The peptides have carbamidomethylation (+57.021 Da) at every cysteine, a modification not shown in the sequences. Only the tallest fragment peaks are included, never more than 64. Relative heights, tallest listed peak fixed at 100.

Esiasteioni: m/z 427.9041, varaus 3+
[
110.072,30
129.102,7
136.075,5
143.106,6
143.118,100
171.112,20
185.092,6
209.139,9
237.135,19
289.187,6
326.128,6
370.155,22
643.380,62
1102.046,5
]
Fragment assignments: 289.187: y3; 643.380: y7; 171.112: b2; 129.102: y1-H2O; 143.118: a2; 209.139: HV-CO internal; 237.135: HV internal; 370.155: MTH internal; 110.072: Imm-H
Shortlist:
1. AVMTHVPGTVAAK: 90%
Modified residues: none
Monoisotopic mass: 1280.6911 Da
Explained intensity: 91%
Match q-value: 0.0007
Observed mass: 1280.690 Da
Order not shown by the fragments: A1-V2, M3-V6, P7-V10, A11-K13

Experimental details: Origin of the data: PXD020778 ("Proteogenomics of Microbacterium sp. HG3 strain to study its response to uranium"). This one is from Microbacterium sp. Experimental condition: strain: HG3. Enzyme: trypsin. Mass spectrometer used: Q Exactive HF.